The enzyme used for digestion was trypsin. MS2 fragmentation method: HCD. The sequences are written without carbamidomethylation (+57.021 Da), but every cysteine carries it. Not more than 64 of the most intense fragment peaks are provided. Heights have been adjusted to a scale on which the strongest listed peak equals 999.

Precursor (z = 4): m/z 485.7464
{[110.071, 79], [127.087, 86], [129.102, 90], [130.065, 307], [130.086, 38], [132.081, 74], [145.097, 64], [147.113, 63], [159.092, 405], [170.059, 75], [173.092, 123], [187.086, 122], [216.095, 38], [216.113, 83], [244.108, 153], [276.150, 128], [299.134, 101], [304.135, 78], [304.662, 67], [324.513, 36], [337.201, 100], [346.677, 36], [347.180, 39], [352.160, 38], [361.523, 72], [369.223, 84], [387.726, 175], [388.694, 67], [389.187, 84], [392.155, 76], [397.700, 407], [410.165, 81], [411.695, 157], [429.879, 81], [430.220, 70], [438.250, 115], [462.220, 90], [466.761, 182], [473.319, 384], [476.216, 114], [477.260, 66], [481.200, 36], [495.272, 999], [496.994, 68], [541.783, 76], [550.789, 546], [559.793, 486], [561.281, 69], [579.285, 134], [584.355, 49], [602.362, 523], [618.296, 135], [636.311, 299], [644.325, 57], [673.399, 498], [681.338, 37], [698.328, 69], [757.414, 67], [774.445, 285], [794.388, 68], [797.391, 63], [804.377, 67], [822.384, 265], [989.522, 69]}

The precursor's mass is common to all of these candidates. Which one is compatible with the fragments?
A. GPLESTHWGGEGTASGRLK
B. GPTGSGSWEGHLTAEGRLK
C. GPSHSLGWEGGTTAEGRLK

Best fit: C
Match counts for b and y ions: 2 for A, 7 for B and 18 for C.

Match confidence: confident, 99%
Annotated peaks:
y1 147.11
y4 473.32
y5 602.36
y6 673.40
y6++ 337.20
y7 774.45
y7++ 387.73
y8++ 438.25
y9++ 466.76
y10 989.52
y10++ 495.27
y11++ 559.79
y13++ 681.34
b6 579.29
b7 636.31
b8 822.38
b8++ 411.70
b9++ 476.22
y1-H2O 129.10
y1-NH3 130.09
y5-H2O 584.36
y7-NH3 757.41
y11-H2O++ 550.79
y12-NH3++ 644.33
b6-H2O 561.28
b7-H2O 618.30
b8-H2O 804.38
a2 127.09
a8 794.39
internal TA-CO 145.10
internal TA 173.09
internal GGT 216.10
internal GW-CO 216.11
internal GW 244.11
Imm-H 110.07
Imm-W 159.09